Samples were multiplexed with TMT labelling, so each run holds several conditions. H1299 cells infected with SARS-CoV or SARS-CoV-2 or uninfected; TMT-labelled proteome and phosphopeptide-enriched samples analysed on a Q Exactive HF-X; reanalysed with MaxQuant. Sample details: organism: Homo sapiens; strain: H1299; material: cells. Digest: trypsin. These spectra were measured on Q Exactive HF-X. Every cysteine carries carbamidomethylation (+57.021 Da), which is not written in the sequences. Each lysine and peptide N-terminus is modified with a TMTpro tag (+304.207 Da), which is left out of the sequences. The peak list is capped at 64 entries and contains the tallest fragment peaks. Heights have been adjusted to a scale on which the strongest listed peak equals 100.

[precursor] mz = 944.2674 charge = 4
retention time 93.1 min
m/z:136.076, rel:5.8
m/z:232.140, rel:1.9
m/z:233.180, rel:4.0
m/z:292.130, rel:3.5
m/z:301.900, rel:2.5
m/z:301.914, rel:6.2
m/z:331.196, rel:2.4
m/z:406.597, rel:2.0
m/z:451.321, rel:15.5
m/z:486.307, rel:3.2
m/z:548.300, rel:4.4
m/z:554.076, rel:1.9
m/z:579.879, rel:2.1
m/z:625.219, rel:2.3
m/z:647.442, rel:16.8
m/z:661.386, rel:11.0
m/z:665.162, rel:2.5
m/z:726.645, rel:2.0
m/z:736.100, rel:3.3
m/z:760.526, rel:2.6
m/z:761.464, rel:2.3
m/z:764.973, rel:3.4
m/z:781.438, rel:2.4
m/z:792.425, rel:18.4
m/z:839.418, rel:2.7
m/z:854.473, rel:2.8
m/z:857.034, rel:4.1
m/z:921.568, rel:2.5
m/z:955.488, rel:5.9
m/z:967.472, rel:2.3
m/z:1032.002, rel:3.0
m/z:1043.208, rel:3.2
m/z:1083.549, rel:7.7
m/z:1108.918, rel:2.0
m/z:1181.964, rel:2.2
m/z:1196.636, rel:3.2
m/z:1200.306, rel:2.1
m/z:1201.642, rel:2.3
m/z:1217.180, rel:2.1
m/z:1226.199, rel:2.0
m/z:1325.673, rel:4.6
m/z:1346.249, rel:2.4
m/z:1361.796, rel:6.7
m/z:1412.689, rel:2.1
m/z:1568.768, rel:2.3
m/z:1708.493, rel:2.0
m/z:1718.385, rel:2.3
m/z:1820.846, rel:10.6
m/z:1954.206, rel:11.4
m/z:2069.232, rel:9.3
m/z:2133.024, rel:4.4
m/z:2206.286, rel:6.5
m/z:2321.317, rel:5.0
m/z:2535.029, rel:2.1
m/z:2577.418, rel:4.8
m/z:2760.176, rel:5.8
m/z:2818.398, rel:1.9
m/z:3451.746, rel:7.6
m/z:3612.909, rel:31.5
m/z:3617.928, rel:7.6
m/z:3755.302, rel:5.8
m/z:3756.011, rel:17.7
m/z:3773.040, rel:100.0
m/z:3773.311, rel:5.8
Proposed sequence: NELMYQLEQDHDLQAILQERELLPVK - near certain
Chemical formula: C155[13C]14H275N39[15N]4O51S
Calculated monoisotopic mass: 3773.0319 Da
Explained intensity: 38%
Cleavages seen: 19 of 25
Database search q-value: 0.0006
Order taken from the database: N1-E2, L17-E19, R20-L22, P24-V25
Explained peaks: y_1+ (451.32), y_3+ (647.44), y_4+ (760.53), y_7++ (579.88), y_10++ (764.97), y_12++ (857.03), y_14+ (1954.21), y_15+ (2069.23), y_16+ (2206.29), y_16+++ (736.10), y_17+ (2321.32), y_20++ (1346.25), b_2+ (548.30), b_3+ (661.39), b_4+ (792.43), b_5+ (955.49), b_6+ (1083.55), b_7+ (1196.64), b_8+ (1325.67), b_10+ (1568.77), b_12+ (1820.85), b_13++ (967.47), b_15+ (2133.02), b_23+++ (1043.21), immonium Y (136.08)